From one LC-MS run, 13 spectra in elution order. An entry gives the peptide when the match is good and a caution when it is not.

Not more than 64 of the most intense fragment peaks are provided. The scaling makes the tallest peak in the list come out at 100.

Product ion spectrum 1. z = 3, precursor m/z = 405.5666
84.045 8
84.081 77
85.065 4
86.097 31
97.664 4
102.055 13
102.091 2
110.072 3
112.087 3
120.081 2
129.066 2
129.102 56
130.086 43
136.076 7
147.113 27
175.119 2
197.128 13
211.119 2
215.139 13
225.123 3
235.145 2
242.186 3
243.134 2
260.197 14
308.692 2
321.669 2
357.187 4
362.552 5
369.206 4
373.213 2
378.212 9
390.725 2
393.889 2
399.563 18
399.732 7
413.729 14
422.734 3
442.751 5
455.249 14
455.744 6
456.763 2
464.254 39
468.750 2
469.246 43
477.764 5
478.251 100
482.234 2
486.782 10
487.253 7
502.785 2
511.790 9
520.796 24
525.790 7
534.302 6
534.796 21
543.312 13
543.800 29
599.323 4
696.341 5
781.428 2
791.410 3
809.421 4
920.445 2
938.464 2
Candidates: not identified

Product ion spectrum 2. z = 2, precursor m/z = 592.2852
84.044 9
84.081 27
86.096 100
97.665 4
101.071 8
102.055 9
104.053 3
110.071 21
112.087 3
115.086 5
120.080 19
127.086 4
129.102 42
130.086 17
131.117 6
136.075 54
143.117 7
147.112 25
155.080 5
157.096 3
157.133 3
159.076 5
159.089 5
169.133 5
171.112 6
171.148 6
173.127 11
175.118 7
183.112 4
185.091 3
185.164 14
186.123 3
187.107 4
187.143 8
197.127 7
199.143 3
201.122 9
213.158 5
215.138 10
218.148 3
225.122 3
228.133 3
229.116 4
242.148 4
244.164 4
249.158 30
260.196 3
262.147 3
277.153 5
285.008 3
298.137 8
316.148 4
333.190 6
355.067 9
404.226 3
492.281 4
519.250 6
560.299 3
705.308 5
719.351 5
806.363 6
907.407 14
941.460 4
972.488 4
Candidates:
  LYTTADDAWK (very strong)
Cleavages seen: 6 of 9
Order not fixed by the main ion series: L1-Y2, T4-D6
Identified fragments: 147.112 is y1 | 333.190 is y2 | 404.226 is y3 | 519.250 is y4 | 806.363 is y7 | 907.407 is y8 | 277.153 is b2 | 129.102 is y1-H2O | 130.086 is y1-NH3 | 249.158 is a2 | 84.081 is immonium K-NH3 | 86.096 is immonium L/I | 136.075 is immonium Y | 159.089 is immonium W

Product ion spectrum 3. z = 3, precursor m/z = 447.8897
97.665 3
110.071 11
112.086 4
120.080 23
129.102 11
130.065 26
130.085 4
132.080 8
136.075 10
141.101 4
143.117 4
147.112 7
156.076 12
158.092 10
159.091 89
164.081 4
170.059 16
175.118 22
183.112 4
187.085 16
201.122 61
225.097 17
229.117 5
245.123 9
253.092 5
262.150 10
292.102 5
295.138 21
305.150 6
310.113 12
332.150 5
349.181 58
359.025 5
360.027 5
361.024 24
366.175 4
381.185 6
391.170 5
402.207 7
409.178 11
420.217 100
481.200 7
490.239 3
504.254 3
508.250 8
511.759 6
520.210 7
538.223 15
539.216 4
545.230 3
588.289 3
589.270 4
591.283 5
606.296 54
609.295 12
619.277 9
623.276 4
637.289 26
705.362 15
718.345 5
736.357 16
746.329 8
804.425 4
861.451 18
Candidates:
  DLN(deam)HGVVWASSR (strong)
Cleavages seen: 9 of 11
Order not fixed by the main ion series: D1-L2, N3-H4
Identified fragments: 175.118 is y1 | 262.150 is y2 | 349.181 is y3 | 420.217 is y4 | 606.296 is y5 | 705.362 is y6 | 804.425 is y7 | 861.451 is y8 | 229.117 is b2 | 481.200 is b4 | 538.223 is b5 | 637.289 is b6 | 736.357 is b7 | 158.092 is y1-NH3 | 245.123 is y2-NH3 | 402.207 is y4-H2O | 588.289 is y5-H2O | 589.270 is y5-NH3 | 295.138 is y5-NH3^2 | 520.210 is b5-H2O | 619.277 is b6-H2O | 718.345 is b7-H2O | 201.122 is a2 | 609.295 is a6 | 225.097 is internal N(deam)H-CO | 253.092 is internal N(deam)H | 310.113 is internal N(deam)HG | 366.175 is internal LN(deam)H | 409.178 is internal N(deam)HGV | 110.071 is immonium H | 112.086 is immonium R-NH3 | 159.091 is immonium W

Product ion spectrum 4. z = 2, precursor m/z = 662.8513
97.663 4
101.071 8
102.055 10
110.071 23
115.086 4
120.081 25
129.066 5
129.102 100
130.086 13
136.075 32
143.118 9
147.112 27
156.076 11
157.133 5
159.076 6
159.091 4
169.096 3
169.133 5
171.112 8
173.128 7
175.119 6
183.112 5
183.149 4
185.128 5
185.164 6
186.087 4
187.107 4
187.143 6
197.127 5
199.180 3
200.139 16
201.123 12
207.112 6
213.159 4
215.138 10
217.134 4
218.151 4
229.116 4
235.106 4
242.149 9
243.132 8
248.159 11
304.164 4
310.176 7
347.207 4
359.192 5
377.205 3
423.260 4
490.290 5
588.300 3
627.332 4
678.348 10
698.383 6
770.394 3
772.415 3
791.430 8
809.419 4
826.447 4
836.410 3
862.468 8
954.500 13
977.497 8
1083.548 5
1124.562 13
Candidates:
  AGLQ(deam)GAQFQLYK (very strong)
Cleavages seen: 9 of 11
Order not fixed by the main ion series: G5-A6, F8-Q9
Identified fragments: 147.112 is y1 | 310.176 is y2 | 423.260 is y3 | 698.383 is y5 | 826.447 is y6 | 954.500 is y8 | 1083.548 is y9 | 627.332 is y11^2 | 129.066 is b2 | 242.149 is b3 | 129.102 is y1-H2O | 130.086 is y1-NH3 | 809.419 is y6-NH3 | 101.071 is a2 | 120.081 is immonium F | 136.075 is immonium Y

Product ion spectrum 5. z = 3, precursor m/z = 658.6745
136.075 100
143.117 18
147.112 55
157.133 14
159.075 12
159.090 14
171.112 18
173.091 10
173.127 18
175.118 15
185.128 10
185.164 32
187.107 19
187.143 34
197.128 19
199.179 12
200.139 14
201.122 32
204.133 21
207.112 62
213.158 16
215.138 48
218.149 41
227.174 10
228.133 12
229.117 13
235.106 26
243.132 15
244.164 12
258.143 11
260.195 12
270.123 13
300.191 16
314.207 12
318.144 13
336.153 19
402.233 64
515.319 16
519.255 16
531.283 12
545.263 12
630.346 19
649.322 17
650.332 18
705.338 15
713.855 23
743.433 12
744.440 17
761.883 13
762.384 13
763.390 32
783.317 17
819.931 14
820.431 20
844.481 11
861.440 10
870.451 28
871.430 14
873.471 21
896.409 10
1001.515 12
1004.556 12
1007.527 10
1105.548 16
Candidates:
  AYTLVLLRHGESDWN(deam)AK (strong)
Cleavages seen: 7 of 16
Order not fixed by the main ion series: A1-Y2, L6-D13, W14-N15
Identified fragments: 147.112 is y1 | 218.149 is y2 | 519.255 is y4 | 713.855 is y12^2 | 763.390 is y13^2 | 819.931 is y14^2 | 870.451 is y15^2 | 235.106 is b2 | 336.153 is b3 | 200.139 is y2-H2O | 201.122 is y2-NH3 | 705.338 is y12-NH3^2 | 861.440 is y15-H2O^2 | 318.144 is b3-H2O | 207.112 is a2 | 314.207 is internal TLV | 136.075 is immonium Y | 159.090 is immonium W | 820.431 is y14^2 isotope

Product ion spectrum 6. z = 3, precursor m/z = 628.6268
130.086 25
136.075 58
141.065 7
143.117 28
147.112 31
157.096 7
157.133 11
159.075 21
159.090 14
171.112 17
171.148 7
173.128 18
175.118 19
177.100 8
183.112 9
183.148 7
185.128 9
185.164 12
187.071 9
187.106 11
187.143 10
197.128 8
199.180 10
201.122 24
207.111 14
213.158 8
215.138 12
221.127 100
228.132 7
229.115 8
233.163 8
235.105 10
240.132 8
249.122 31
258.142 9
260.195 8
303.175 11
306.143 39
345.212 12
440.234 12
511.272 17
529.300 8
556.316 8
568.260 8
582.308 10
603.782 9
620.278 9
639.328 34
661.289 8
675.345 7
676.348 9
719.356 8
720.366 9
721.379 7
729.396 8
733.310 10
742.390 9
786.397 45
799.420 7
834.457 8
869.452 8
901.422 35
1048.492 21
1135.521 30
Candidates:
  TFGISGN(deam)ASFDFGAAHQR (strong)
Cleavages seen: 14 of 17
Order not fixed by the main ion series: T1-F2, I4-G6
Identified fragments: 175.118 is y1 | 303.175 is y2 | 440.234 is y3 | 511.272 is y4 | 582.308 is y5 | 639.328 is y6 | 786.397 is y7 | 901.422 is y8 | 1048.492 is y9 | 1135.521 is y10 | 568.260 is y10^2 | 603.782 is y11^2 | 661.289 is y12^2 | 249.122 is b2 | 306.143 is b3 | 221.127 is a2 | 141.065 is internal AS-H2O | 143.117 is internal GI-CO | 159.075 is internal AS | 171.112 is internal GI | 173.128 is internal IS-CO | 183.112 is internal IS-H2O | 187.071 is internal N(deam)A | 201.122 is internal IS | 207.111 is internal SF-CO | 235.105 is internal SF | 240.132 is internal GIS-H2O | 258.142 is internal GIS

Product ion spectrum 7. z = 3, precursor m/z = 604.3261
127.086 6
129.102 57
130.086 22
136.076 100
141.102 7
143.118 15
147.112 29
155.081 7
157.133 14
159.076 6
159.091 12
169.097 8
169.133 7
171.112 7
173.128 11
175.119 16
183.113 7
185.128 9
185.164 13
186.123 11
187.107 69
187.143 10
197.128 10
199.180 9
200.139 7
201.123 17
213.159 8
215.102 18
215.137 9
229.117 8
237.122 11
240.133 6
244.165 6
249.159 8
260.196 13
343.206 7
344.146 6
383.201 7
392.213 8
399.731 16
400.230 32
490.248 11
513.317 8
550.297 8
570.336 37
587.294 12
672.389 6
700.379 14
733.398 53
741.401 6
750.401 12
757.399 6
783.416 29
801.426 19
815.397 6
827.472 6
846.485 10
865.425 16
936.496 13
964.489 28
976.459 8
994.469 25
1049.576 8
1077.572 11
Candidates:
  RMEVALTYIYGIGPAR at M+1 (very strong)
Cleavages seen: 10 of 15
Order not fixed by the main ion series: R1-A5, P14-A15
Identified fragments: 175.119 is y1 | 343.206 is y3 | 400.230 is y4 | 513.317 is y5 | 570.336 is y6 | 733.398 is y7 | 846.485 is y8 | 587.294 is b5 | 700.379 is b6 | 801.426 is b7 | 964.489 is b8 | 1077.572 is b9 | 383.201 is y4-NH3 | 783.416 is b7-H2O | 392.213 is b7-H2O^2 | 672.389 is a6 | 936.496 is a8 | 1049.576 is a9 | 136.076 is immonium Y

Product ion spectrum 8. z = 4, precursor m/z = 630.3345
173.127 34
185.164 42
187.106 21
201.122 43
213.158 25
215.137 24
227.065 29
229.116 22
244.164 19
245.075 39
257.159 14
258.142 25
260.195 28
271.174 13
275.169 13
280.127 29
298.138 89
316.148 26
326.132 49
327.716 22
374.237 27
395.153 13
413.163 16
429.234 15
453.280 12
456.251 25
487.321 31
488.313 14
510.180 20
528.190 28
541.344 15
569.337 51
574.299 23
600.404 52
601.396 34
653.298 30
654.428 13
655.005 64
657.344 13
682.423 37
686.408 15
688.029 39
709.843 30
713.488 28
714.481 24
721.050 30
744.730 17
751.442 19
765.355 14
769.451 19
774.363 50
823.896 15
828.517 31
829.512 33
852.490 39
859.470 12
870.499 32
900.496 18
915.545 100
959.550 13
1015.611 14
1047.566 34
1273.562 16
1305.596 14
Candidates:
  ALRDILSTVELSDEDREWLQK at M+2 (very strong)
Cleavages seen: 10 of 20
Order not fixed by the main ion series: A1-D4, S12-D15, R16-L19, Q20-K21
Identified fragments: 275.169 is y2 | 859.470 is y6 | 1305.596 is y10 | 653.298 is y10^2 | 709.843 is y11^2 | 774.363 is y12^2 | 823.896 is y13^2 | 456.251 is b4 | 569.337 is b5 | 682.423 is b6 | 769.451 is b7 | 870.499 is b8 | 257.159 is y2-H2O | 258.142 is y2-NH3 | 765.355 is y12-H2O^2 | 751.442 is b7-H2O | 852.490 is b8-H2O | 541.344 is a5 | 654.428 is a6 | 298.138 is internal LSD-H2O | 316.148 is internal LSD | 429.234 is internal DILS

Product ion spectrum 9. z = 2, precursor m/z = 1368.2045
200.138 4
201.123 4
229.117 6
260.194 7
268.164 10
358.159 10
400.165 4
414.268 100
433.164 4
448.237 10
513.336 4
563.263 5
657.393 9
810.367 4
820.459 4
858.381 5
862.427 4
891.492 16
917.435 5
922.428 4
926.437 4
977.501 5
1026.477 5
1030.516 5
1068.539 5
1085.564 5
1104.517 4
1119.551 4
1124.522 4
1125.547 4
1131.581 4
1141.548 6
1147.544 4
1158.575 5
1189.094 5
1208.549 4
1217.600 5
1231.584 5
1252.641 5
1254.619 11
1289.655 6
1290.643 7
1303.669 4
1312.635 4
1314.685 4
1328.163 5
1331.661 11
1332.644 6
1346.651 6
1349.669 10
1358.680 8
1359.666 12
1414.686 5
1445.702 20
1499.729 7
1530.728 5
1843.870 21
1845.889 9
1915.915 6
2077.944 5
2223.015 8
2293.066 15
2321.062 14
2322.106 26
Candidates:
  VEELPELRTTYNPWDAYGSVPGLK at M+1 (strong)
Cleavages seen: 10 of 23
Order not fixed by the main ion series: V1-E2, L4-Y11, P13-D15, G18-S19, P21-G22, L23-K24
Identified fragments: 260.194 is y2 | 414.268 is y4 | 513.336 is y5 | 657.393 is y7 | 820.459 is y8 | 891.492 is y9 | 1289.655 is y12 | 1189.094 is y21^2 | 229.117 is b2 | 358.159 is b3 | 1331.661 is b11 | 1445.702 is b12 | 1843.870 is b15 | 922.428 is b15^2 | 2077.944 is b17 | 2321.062 is b20 | 201.123 is a2 | 1358.680 is p-H2O^2 | 268.164 is internal PGL

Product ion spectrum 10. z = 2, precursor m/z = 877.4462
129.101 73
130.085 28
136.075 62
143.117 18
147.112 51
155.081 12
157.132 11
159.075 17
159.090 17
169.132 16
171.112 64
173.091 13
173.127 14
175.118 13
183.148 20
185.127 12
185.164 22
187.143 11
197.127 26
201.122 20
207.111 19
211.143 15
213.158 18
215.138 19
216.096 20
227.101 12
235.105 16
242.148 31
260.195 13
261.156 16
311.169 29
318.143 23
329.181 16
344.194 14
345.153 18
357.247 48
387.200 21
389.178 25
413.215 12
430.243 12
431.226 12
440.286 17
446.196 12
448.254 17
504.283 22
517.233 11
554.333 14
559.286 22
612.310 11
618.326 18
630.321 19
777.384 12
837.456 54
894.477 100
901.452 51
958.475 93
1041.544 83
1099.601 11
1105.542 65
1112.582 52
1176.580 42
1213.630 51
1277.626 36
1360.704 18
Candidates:
  LGASFTAFGPWNM(ox)PLK at M+1 (very strong)
Cleavages seen: 13 of 15
Order not fixed by the main ion series: L1-G2, P10-W11
Identified fragments: 147.112 is y1 | 260.195 is y2 | 357.247 is y3 | 504.283 is y4 | 618.326 is y5 | 901.452 is y7 | 958.475 is y8 | 1105.542 is y9 | 1176.580 is y10 | 1277.626 is y11 | 171.112 is b2 | 242.148 is b3 | 329.181 is b4 | 129.101 is y1-H2O | 130.085 is y1-NH3 | 440.286 is y4-CH4SO | 837.456 is y7-CH4SO | 894.477 is y8-CH4SO | 1041.544 is y9-CH4SO | 1112.582 is y10-CH4SO | 1213.630 is y11-CH4SO | 1360.704 is y12-CH4SO | 311.169 is b4-H2O | 559.286 is b6-H2O | 630.321 is b7-H2O | 777.384 is b8-H2O | 143.117 is a2 | 216.096 is internal GAS | 159.090 is immonium W

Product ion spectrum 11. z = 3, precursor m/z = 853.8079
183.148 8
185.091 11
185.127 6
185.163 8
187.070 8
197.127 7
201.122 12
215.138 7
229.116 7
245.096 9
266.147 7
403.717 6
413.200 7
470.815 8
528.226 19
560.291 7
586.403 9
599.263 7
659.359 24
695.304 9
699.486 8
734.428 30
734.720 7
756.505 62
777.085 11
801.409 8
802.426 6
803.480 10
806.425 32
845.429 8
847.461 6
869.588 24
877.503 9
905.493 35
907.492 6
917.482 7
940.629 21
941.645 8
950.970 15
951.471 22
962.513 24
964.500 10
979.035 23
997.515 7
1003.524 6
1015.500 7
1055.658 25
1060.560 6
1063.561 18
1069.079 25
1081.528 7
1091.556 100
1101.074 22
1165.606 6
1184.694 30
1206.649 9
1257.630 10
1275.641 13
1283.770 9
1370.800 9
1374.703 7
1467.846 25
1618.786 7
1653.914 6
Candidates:
  RFQQVFVGEPSVEDAIGILRGLK at M+1 (very strong)
Cleavages seen: 16 of 22
Order not fixed by the main ion series: R1-Q4, L19-L22
Identified fragments: 586.403 is y5 | 699.486 is y6 | 756.505 is y7 | 869.588 is y8 | 940.629 is y9 | 470.815 is y9^2 | 1055.658 is y10 | 1184.694 is y11 | 1283.770 is y12 | 1370.800 is y13 | 1467.846 is y14 | 734.428 is y14^2 | 1653.914 is y16 | 560.291 is b4 | 659.359 is b5 | 806.425 is b6 | 403.717 is b6^2 | 905.493 is b7 | 962.513 is b8 | 1091.556 is b9 | 1275.641 is b11 | 1374.703 is b12 | 1618.786 is b14 | 1206.649 is b22^2 | 1257.630 is b11-H2O | 877.503 is a7 | 1063.561 is a9 | 847.461 is p-H2O^3 | 185.091 is internal PS | 185.127 is internal AI | 187.070 is internal GE | 201.122 is internal VE-CO | 229.116 is internal VE | 413.200 is internal EPSV | 528.226 is internal PSVED | 599.263 is internal PSVEDA

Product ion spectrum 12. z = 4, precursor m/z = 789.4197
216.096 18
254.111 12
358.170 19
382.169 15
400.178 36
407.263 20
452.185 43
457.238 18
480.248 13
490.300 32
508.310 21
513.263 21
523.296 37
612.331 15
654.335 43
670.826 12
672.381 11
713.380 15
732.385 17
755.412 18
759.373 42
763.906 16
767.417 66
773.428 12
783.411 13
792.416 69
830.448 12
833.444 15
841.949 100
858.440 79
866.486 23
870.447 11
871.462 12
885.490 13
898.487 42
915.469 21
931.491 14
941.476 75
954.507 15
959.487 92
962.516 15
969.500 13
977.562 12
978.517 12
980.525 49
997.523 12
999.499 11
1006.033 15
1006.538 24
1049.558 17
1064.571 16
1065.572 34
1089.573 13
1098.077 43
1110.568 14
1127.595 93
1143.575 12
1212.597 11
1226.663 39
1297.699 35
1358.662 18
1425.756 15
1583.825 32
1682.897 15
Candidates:
  ADAGHPPLVTPSSQIVGTQAVFNVLMGRYK at M+1 (very strong)
Cleavages seen: 20 of 29
Order not fixed by the main ion series: A1-H5, P6-L8, G27-K30
Identified fragments: 523.296 is y4 | 654.335 is y5 | 767.417 is y6 | 866.486 is y7 | 980.525 is y8 | 1127.595 is y9 | 1226.663 is y10 | 1297.699 is y11 | 1425.756 is y12 | 713.380 is y12^2 | 763.906 is y13^2 | 1583.825 is y14 | 792.416 is y14^2 | 1682.897 is y15 | 841.949 is y15^2 | 898.487 is y16^2 | 962.516 is y17^2 | 1006.033 is y18^2 | 1049.558 is y19^2 | 1098.077 is y20^2 | 732.385 is y20^3 | 452.185 is b5 | 759.373 is b8 | 858.440 is b9 | 959.487 is b10 | 480.248 is b10^2 | 1143.575 is b12 | 1358.662 is b14 | 1110.568 is y9-NH3 | 783.411 is y14-H2O^2 | 833.444 is y15-NH3^2 | 997.523 is y18-NH3^2 | 1089.573 is y20-NH3^2 | 941.476 is b10-H2O | 1212.597 is b13-H2O | 670.826 is b14-H2O^2 | 830.448 is a9 | 931.491 is a10 | 216.096 is internal SQ | 358.170 is internal GTQA | 400.178 is internal PSSQ | 407.263 is internal PPLV | 508.310 is internal PPLVT | 513.263 is internal PSSQI | 612.331 is internal PSSQIV | 1006.538 is y18^2 isotope

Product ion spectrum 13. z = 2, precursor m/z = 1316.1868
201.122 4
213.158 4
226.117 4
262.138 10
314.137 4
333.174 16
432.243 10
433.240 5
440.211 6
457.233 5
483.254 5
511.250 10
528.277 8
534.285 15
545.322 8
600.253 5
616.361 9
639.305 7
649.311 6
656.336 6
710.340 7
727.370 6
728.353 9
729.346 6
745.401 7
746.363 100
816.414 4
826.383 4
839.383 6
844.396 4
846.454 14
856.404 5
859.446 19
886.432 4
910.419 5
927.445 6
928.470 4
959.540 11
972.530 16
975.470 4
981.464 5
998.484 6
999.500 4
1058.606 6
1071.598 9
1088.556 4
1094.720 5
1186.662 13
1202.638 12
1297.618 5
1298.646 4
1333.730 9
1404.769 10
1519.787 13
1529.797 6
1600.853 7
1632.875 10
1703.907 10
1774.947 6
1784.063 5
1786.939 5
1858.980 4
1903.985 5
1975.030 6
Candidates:
  AGLTNAQAEAALDAFGAVITEALVADK at M+1 (very strong)
Cleavages seen: 20 of 26
Order not fixed by the main ion series: A1-N5, G16-A17, D26-K27
Identified fragments: 262.138 is y2 | 333.174 is y3 | 432.243 is y4 | 545.322 is y5 | 616.361 is y6 | 745.401 is y7 | 846.454 is y8 | 959.540 is y9 | 1058.606 is y10 | 1186.662 is y12 | 1333.730 is y13 | 1404.769 is y14 | 1519.787 is y15 | 1632.875 is y16 | 1703.907 is y17 | 1774.947 is y18 | 1903.985 is y19 | 1975.030 is y20 | 457.233 is b5 | 528.277 is b6 | 656.336 is b7 | 727.370 is b8 | 856.404 is b9 | 927.445 is b10 | 998.484 is b11 | 1297.618 is b14 | 440.211 is b5-NH3 | 511.250 is b6-NH3 | 639.305 is b7-NH3 | 710.340 is b8-NH3 | 839.383 is b9-NH3 | 910.419 is b10-NH3 | 981.464 is b11-NH3 | 213.158 is internal VI

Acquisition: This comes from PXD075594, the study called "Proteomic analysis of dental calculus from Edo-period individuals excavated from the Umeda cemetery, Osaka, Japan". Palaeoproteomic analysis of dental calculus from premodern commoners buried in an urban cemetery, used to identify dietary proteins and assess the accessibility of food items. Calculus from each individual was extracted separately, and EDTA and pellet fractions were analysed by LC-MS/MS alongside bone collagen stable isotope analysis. Recorded for this sample: organism: Homo sapiens; material: dental calculus (archaeological). Peptides were generated by digestion with trypsin. Tandem mass spectra were obtained on Q Exactive Plus by means of HCD fragmentation.